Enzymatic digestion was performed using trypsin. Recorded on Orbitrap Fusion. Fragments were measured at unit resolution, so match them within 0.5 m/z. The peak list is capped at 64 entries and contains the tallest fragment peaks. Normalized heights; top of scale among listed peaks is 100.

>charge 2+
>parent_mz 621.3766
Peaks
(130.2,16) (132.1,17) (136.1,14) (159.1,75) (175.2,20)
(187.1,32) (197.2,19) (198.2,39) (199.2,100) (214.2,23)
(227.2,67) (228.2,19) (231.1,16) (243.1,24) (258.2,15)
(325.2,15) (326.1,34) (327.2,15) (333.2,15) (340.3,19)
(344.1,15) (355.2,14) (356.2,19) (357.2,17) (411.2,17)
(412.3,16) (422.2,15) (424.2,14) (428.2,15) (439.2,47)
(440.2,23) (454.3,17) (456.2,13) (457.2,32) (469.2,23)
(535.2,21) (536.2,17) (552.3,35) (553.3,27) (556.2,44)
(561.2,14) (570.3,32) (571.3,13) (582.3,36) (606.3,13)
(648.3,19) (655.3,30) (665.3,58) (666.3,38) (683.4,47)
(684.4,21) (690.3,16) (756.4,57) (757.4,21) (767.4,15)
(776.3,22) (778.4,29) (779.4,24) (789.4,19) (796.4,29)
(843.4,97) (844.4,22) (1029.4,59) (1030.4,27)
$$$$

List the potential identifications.
IIINQTIQSVL, 0.99

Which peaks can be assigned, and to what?
132.1 [y1]; 199.2 [a2]; 227.2 [b2]; 231.1 [y2]; 340.3 [b3]; 428.2 [y4-H2O]; 454.3 [b4]; 582.3 [b5]; 665.3 [b6-H2O]; 683.4 [b6]; 684.4 [b6 M+1]; 778.4 [b7-H2O]; 796.4 [b7]

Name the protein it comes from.
DNA-directed RNA polymerase subunit gamma (rpoC1, Q110H2), residues 662 to 672.